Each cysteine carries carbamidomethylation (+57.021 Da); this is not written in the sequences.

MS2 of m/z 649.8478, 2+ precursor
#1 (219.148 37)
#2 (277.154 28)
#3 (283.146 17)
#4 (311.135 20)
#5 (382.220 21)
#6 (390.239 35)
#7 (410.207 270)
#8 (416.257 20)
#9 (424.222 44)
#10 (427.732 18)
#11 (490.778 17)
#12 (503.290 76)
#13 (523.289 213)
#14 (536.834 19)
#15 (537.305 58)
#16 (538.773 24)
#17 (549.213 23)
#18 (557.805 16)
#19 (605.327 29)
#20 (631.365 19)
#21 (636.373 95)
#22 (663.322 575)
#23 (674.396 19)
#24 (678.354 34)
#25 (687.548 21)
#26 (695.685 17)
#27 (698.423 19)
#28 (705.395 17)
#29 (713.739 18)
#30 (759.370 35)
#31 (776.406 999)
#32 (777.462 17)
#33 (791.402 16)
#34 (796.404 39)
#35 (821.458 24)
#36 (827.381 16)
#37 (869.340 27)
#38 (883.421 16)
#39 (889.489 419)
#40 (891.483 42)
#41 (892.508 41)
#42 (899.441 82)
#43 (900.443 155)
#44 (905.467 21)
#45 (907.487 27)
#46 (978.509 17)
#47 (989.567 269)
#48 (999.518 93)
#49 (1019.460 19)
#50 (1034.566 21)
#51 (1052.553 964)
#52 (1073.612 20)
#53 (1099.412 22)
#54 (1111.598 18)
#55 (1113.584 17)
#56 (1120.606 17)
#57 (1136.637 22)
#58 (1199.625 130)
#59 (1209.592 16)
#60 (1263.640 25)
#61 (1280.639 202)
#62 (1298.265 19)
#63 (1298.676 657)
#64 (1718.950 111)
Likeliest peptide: VFYILCSLQR
Estimated probability: 99%
Next best: none
Modifications: only the fixed ones
Theoretical neutral mass: 1297.6853 Da
Share of listed intensity explained: 62%
Bond coverage: 7 of 9
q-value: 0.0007
Species: Mus musculus
Order not shown by the fragments: L8-R10
Assignments:
m/z 416.26: y3
m/z 503.29: y4
m/z 663.32: y5
m/z 776.41: y6
m/z 889.49: y7
m/z 1052.55: y8
m/z 1199.63: y9
m/z 410.21: b3
m/z 523.29: b4
m/z 636.37: b5
m/z 796.40: b6
m/z 978.51: b8-H2O
m/z 219.15: a2
m/z 277.15: int. YI
m/z 390.24: int. YIL
m/z 424.22: int. FYI
m/z 537.31: int. FYIL

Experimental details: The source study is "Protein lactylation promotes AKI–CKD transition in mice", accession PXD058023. Sample from Mus musculus. The sample: material: kidney. Digestion enzyme: trypsin. Spectrometer: timsTOF Pro. Multiply charged fragments may be listed at their singly charged m/z, since the data were charge-deconvoluted.